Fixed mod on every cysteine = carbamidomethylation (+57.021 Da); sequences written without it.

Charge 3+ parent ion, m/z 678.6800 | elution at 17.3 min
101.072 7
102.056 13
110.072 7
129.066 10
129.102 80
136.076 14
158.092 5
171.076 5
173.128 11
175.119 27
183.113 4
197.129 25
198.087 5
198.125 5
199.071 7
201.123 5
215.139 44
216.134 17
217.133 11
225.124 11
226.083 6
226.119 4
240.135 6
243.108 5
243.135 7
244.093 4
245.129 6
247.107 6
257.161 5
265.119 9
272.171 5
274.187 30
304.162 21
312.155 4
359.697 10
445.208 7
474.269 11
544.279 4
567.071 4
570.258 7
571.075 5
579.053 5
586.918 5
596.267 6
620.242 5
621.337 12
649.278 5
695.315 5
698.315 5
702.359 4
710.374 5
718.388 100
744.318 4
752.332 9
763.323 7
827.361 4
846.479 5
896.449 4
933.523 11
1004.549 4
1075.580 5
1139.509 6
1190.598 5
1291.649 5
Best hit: EIENQKTDAASKPFAEVR with an M+1 precursor (confidence 65%) / EIEN[Deamidated]QKTDAASKPFAEVR (confidence 15%) / EIENQ[Deamidated]KTDAASKPFAEVR (confidence 10%)
Protein match: Peptidyl-prolyl cis-trans isomerase G (PPIG, Q13427)
Location: 153-170
Protein's organism: Homo sapiens
Annotation (top candidate): 101.072 = imm Q, 102.056 = a1, 158.092 = y1-NH3, 175.119 = y1, 198.125 = int. SK-H2O, 215.139 = a2, 216.134 = int. SK, 217.133 = int. PF-CO, 225.124 = b2-H2O, 226.083 = int. EN-H2O, 243.108 = int. NQ, 243.135 = b2, 244.093 = int. EN, 245.129 = int. PF, 257.161 = y2-NH3, 274.187 = y2, 359.697 = y6++, 445.208 = int. PFAE, 474.269 = y4, 544.279 = int. PFAEV, 596.267 = b5-H2O, 621.337 = y5, 710.374 = y13++, 718.388 = y6, 846.479 = y7, 933.523 = y8, 1004.549 = y9, 1075.580 = y10, 1190.598 = y11, 1291.649 = y12

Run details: Taxonomy: Homo sapiens. Conditions of this sample: material: peripheral blood mononuclear cells; treatment: untreated control; extract: nuclear proteins; method: Q Exactive LC-MS/MS. The protease here was trypsin. The technique used to fragment the peptides was HCD.